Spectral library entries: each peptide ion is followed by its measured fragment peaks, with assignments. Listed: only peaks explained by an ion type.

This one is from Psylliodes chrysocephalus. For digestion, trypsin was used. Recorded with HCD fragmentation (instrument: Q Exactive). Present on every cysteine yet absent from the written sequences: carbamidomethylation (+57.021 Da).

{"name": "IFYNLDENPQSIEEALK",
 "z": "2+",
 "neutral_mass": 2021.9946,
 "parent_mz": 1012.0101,
 "data": [[147.1127, 15, "y1"], [200.1393, 9, "int(NL-CO)"], [215.1385, 8, "int(IE-CO)"], [226.1183, 6, "int(PQ)"], [228.1337, 17, "int(NL)"], [229.1181, 5, "int(LD)"], [233.1647, 48, "a2"], [243.1335, 8, "int(IE)"], [244.0927, 7, "int(EN)"], [250.1180, 5, "int(YN-CO)"], [260.1968, 13, "y2"], [261.1596, 60, "b2"], [278.1140, 27, "int(YN)"], [314.2070, 7, "y3-NH3"], [331.2339, 13, "y3"], [343.1600, 7, "int(NLD)"], [358.1579, 6, "int(LDE)"], [424.2233, 11, "b3"], [425.1795, 16, "int(FYN)"], [460.2777, 14, "y4"], [472.2058, 5, "int(NLDE)"], [506.2240, 9, "int(YNLD)"], [538.2673, 24, "b4"], [589.3187, 29, "y5"], [623.3525, 7, "a5"], [651.3531, 11, "b5"], [684.3232, 7, "int(PQSIEE)"], [789.4352, 23, "y7"], [878.3906, 6, "b7-NH3"], [1014.5471, 100, "y9"], [1128.5908, 32, "y10"], [1257.6299, 21, "y11"], [1372.6589, 48, "y12"], [1485.7416, 18, "y13"], [1599.7786, 16, "y14"], [1762.8546, 10, "y15"]]}
Match probability: 90%

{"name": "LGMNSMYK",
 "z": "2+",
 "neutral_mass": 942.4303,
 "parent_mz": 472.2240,
 "data": [[84.0814, 13, "K-NH3 immonium"], [86.0970, 100, "L/I immonium"], [87.0559, 2, "N immonium"], [104.0533, 14, "M immonium"], [129.1024, 16, "y1-H2O"], [130.0865, 8, "y1-NH3"], [136.0759, 6, "Y immonium"], [143.1180, 23, "a2"], [147.1129, 17, "y1"], [171.1128, 21, "b2"], [310.1762, 8, "y2"], [333.1249, 2, "int(MNS)"], [463.7043, 2, "p-NH3 2+"], [528.2451, 4, "y4"], [642.2870, 5, "y5"], [773.3315, 5, "y6"], [830.3525, 17, "y7"]]}
Match probability: 99%

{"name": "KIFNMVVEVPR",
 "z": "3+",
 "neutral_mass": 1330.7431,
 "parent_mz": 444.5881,
 "data": [[102.0551, 2, "E immonium"], [104.0532, 26, "M immonium"], [120.0809, 34, "F immonium"], [129.1119, 1, "R immonium"], [136.5895, 1, "y2 2+"], [171.1491, 2, "int(VV-CO)"], [175.1190, 15, "y1"], [199.1422, 1, "int(VV)"], [201.1232, 17, "int(VE-CO)"], [214.1906, 2, "a2"], [229.1177, 13, "int(VE)"], [246.0903, 1, "int(NM)"], [255.1449, 24, "y2-NH3"], [262.1176, 5, "int(FN)"], [272.1712, 21, "y2"], [300.1802, 2, "y5 2+"], [354.2125, 2, "y3-NH3"], [371.2397, 30, "y3"], [375.2021, 1, "int(IFN)"], [393.1573, 7, "int(FNM)"], [482.2698, 6, "y4-H2O"], [486.2702, 23, "b4-NH3"], [492.2242, 2, "int(FNMV)"], [500.2823, 50, "y4"], [503.2971, 19, "b4"], [599.3510, 100, "y5"], [606.3429, 6, "a5"], [617.3137, 15, "b5-NH3"], [634.3381, 38, "b5"], [698.4171, 7, "y6"], [705.4131, 2, "a6"], [716.3765, 2, "b6-NH3"], [733.4081, 8, "b6"]]}
Match probability: 99%

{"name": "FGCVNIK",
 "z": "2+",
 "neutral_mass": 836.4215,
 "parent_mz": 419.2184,
 "data": [[72.0814, 7, "V immonium"], [84.0814, 6, "K-NH3 immonium"], [86.0969, 42, "L/I immonium"], [120.0810, 100, "F immonium"], [129.1025, 10, "y1-H2O"], [130.0866, 5, "y1-NH3"], [133.0429, 6, "C(cam) immonium"], [147.1128, 10, "y1"], [177.1021, 9, "a2"], [205.0967, 7, "b2"], [214.1185, 2, "int(VN)"], [218.0591, 2, "int(GC)"], [228.1348, 1, "int(NI)"], [260.1969, 5, "y2"], [374.2387, 4, "y3"], [431.1727, 1, "int(GCVN)"], [473.3086, 4, "y4"], [633.3402, 4, "y5"], [690.3608, 9, "y6"]]}
Match probability: 99%

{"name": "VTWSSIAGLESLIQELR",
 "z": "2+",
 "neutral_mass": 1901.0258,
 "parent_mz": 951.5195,
 "data": [[159.0915, 39, "W immonium"], [171.1131, 2, "int(GL)"], [173.1284, 5, "a2"], [175.1189, 15, "y1"], [201.1232, 14, "b2"], [274.1182, 6, "int(WS)"], [288.1331, 6, "int(TW)"], [288.2031, 11, "y2"], [369.1904, 14, "b3-H2O"], [375.1648, 4, "int(TWS)"], [400.2205, 7, "y3-NH3"], [417.2433, 6, "y3"], [456.2258, 10, "b4-H2O"], [474.2340, 8, "b4"], [543.2575, 10, "b5-H2O"], [545.3058, 19, "y4"], [656.3427, 10, "b6-H2O"], [658.3906, 14, "y5"], [674.3501, 4, "b6"], [727.3729, 6, "b7-H2O"], [771.4709, 6, "y6"], [858.5043, 26, "y7"], [987.5491, 35, "y8"], [1100.6256, 15, "y9"], [1157.6527, 86, "y10"], [1228.6893, 100, "y11"], [1341.7760, 19, "y12"], [1428.7931, 29, "y13"], [1515.8395, 21, "y14"]]}
Match probability: 99%